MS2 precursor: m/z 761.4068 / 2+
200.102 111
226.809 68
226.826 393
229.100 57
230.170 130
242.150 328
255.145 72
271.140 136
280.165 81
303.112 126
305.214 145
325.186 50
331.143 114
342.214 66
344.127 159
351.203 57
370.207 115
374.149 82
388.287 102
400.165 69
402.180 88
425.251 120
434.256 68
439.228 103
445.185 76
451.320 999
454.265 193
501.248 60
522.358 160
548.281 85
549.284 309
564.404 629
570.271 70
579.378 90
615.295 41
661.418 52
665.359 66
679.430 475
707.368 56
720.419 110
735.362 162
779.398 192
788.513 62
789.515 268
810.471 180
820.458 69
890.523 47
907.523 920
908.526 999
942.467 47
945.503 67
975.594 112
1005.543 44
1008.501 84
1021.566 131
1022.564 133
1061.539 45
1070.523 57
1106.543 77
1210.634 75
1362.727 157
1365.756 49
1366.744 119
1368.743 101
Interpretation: AVAAGMNPMDLK[+304.2071]
P(correct): 0.99
Mods: a TMTpro tag on K12
Molecular formula: C59[13C]7H113N15[15N]2O19S2
Calculated mass: 1520.8016 Da
Explained intensity: 56%
Cleavages seen: 8 of 11
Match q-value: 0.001
Marked peaks: [(451.320, "y1"), (908.526, "y5 iso1"), (907.523, "y5"), (564.404, "y2"), (679.430, "y3"), (242.150, "b3"), (810.471, "y4"), (344.127, "int. PMD"), (305.214, "tag ion"), (1022.564, "y6 iso1"), (1021.566, "y6"), (303.112, "int. GMN"), (370.207, "b5"), (331.143, "int. AAGM"), (200.102, "int. AAG"), (374.149, "int. AGMN"), (400.165, "int. GMNP"), (342.214, "a5"), (501.248, "b6"), (661.418, "y3-H2O"), (615.295, "b7")]

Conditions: The sample was digested using trypsin. The experiment used Orbitrap Fusion Lumos as its mass spectrometer.